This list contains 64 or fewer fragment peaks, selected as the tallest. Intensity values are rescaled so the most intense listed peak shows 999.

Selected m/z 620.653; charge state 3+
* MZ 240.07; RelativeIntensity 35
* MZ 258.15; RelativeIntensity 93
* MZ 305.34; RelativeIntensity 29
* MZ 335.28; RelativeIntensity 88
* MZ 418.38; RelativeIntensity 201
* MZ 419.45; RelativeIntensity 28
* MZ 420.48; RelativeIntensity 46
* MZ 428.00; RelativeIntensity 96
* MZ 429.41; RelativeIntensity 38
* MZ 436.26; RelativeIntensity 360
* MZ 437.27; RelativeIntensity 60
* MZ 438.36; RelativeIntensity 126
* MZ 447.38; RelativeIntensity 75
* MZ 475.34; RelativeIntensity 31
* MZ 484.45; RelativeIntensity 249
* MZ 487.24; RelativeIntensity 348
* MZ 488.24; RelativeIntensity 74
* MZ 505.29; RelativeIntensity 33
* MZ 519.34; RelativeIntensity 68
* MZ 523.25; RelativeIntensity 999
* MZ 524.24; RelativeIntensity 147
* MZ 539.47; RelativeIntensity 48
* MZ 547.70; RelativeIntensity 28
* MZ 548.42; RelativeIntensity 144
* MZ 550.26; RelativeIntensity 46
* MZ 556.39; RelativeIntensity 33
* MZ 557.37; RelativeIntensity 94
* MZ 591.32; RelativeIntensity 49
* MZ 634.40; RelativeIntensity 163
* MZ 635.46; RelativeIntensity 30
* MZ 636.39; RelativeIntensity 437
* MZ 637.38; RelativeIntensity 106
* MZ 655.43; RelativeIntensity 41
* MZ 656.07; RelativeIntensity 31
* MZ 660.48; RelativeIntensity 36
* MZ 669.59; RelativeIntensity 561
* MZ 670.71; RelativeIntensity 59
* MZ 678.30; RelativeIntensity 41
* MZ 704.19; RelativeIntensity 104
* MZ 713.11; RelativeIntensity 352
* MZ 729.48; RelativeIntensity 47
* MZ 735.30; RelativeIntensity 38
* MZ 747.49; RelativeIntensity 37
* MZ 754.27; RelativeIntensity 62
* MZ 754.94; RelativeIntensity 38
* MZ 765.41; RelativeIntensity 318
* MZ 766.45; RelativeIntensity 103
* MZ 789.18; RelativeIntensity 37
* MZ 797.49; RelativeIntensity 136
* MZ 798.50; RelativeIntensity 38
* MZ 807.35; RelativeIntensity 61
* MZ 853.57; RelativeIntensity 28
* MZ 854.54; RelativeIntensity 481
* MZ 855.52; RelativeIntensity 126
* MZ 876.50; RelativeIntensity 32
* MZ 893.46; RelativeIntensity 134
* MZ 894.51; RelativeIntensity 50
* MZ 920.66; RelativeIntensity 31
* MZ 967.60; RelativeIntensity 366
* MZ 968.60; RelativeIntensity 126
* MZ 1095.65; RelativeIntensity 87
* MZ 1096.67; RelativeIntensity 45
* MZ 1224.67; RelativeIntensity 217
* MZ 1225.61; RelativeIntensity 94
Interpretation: (itraq8)-LTDYGLQEISTC(cam)R
Posterior probability: 99%
Chemical formula: C72[13C]7H130N21[15N]O27S
Calculated monoisotopic mass: 1858.9402 Da
Matched intensity: 82%
Protein match: STAM-binding protein (Stambp, Q8R424)
Observed mass: 1858.937 Da
Stretches of unproven order: C12-R13
Peak annotations: 335.28 -> y(2), 436.26 -> y(3), 523.25 -> y(4), 636.39 -> y(5), 765.41 -> y(6), 893.46 -> y(7), 447.38 -> y(7)++, 418.38 -> b(1), 519.34 -> b(2), 634.40 -> b(3), 797.49 -> b(4), 854.54 -> b(5), 428.00 -> b(5)++, 967.60 -> b(6), 484.45 -> b(6)++, 1095.65 -> b(7), 548.42 -> b(7)++, 1224.67 -> b(8), 669.59 -> b(9)++, 713.11 -> b(10)++, 505.29 -> y(4)-H2O, 438.36 -> y(7)-H2O++, 475.34 -> b(6)-H2O++, 539.47 -> b(7)-H2O++, 660.48 -> b(9)-H2O++, 704.19 -> b(10)-H2O++, 419.45 -> b(1) 13C, 437.27 -> y(3) 13C, 524.24 -> y(4) 13C, 635.46 -> b(3) 13C, 637.38 -> y(5) 13C, 766.45 -> y(6) 13C, 798.50 -> b(4) 13C, 855.52 -> b(5) 13C, 894.51 -> y(7) 13C, 968.60 -> b(6) 13C, 1096.67 -> b(7) 13C, 1225.61 -> b(8) 13C

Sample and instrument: The sample analysed here came from Rattus rattus. Experimental condition: material: INS-1E insulinoma cells; strain: INS-1E. Cleavage enzyme: trypsin. Fragment spectra were generated by CID and measured on LTQ Orbitrap Velos. Fragment tolerance: 0.5 m/z.